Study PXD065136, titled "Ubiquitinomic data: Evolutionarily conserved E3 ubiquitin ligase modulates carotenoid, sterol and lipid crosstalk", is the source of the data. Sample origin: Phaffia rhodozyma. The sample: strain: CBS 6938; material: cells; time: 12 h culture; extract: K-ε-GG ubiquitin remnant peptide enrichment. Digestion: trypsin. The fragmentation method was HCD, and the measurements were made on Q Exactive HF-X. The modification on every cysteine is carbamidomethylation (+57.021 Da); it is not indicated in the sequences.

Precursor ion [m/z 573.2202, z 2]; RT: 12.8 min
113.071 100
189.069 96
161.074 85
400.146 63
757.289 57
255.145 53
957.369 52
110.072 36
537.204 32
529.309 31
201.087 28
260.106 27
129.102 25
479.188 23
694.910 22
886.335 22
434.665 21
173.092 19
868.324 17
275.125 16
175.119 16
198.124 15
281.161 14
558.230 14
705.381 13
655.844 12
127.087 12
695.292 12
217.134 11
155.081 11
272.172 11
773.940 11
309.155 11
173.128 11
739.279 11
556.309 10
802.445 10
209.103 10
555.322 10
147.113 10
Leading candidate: GMAEGYHHDE
P(correct): 99%
Molecular formula: C47H64N14O18S
Precursor mass error: +1.3 ppm
Share of listed intensity explained: 57%
Annotation: 189.069 -> b2; 161.074 -> a2; 400.146 -> y3; 757.289 -> y6; 957.369 -> y8; 110.072 -> imm(H); 537.204 -> y4; 201.087 -> internal AE; 260.106 -> b3; 479.188 -> y8(2+); 886.335 -> y7; 434.665 -> y7-H2O(2+); 173.092 -> internal AE-CO; 868.324 -> y7-H2O; 275.125 -> internal HH; 739.279 -> y6-H2O